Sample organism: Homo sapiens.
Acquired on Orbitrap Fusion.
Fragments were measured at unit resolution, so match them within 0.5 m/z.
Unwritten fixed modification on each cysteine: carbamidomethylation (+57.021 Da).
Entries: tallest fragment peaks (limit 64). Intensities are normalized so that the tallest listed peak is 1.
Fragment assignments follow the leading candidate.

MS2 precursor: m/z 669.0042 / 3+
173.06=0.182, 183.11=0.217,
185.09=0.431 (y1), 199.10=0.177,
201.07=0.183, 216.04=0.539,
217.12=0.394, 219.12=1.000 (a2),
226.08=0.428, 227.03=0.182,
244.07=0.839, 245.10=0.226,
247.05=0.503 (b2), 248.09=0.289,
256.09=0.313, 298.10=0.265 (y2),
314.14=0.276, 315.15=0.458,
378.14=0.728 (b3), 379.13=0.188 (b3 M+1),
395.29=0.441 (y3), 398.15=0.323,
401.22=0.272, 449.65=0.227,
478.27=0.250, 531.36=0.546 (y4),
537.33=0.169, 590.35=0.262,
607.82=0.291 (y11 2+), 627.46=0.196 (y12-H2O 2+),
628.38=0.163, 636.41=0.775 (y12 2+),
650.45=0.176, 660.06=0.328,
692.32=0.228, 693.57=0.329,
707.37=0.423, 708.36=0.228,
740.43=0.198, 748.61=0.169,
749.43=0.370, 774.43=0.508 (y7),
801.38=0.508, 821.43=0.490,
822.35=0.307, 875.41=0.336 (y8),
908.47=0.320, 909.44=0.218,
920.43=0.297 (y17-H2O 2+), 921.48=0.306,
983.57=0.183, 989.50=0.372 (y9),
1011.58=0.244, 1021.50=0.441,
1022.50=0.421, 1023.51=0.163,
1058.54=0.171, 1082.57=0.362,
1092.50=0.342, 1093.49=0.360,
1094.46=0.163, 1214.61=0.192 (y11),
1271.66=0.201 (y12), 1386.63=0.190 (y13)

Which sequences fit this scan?
1) M[+15.9949]VMIQDGPQNTGADK[+8.0142]PLR[+10.0083] (prob. 95%)

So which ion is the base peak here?
m/z 219.12 is identified as a2, representing the first 2 residues (MV), charge 1+, minus CO.

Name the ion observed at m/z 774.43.
The m/z 774.43 peak is y7, meaning the last 7 residues (GADKPLR), charge 1+.

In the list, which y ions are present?
y1, y2, y3, y4, y7, y8, y9, y11, y12 and y13.